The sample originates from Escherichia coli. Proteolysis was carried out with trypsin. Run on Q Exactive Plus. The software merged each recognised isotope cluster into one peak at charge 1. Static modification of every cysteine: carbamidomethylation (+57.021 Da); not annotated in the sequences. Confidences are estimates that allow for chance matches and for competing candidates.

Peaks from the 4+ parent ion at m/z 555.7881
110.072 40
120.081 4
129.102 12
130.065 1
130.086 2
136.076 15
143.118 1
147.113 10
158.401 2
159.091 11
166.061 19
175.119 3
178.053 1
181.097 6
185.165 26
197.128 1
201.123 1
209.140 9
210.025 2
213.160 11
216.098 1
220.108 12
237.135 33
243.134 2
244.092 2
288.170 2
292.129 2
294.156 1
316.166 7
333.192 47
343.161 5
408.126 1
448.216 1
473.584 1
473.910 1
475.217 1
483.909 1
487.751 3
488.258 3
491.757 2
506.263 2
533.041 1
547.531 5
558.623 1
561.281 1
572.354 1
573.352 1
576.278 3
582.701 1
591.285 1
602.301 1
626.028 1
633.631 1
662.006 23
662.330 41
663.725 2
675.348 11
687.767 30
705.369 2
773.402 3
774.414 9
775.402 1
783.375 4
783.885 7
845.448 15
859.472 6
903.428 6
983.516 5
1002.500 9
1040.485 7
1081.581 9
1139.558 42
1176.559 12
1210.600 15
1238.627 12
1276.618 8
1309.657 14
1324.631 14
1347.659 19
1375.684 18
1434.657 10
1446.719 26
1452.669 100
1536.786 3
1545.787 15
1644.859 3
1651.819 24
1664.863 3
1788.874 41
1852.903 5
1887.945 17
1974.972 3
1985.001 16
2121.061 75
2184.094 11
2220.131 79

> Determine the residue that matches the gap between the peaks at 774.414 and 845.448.
The spacing of 71.034 matches alanine (A), whose residue mass is 71.037.

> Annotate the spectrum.
147.11: y(1) +K
333.19: y(2) +W
448.22: y(3) +D
576.28: y(4) +Q
675.35: y(5) +V
774.41: y(6) +V
845.45: y(7) +A
491.76: y(8)^2+ +H
1081.58: y(9) +V
662.01: y(17)^3+
2121.06: y(18) +H
237.14: b(2) +VH
294.16: b(3) +G
1139.56: b(10)
1238.63: b(11) +V
1375.68: b(12) +H
1446.72: b(13) +A
1545.79: b(14) +V
773.40: b(14)^2+
1644.86: b(15) +V
1887.95: b(17) +QD
129.10: y(1)-H2O
130.09: y(1)-NH3
316.17: y(2)-NH3
216.10: y(3)-NH3^2+
561.28: b(10)-H2O^2+
209.14: a(2)
2220.13: precursor
244.09: int. DQ
343.16: int. VQD
110.07: imm H
120.08: imm F
159.09: imm W

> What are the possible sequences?
VHGAFVRDQEVHAVVQDWK (99%)

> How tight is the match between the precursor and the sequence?
-0.1 ppm, based on a calculated m/z of 555.7882.

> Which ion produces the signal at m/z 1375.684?
m/z 1375.684 is b(12): the first 12 residues (VHGAFVRDQEVH), charge 1+.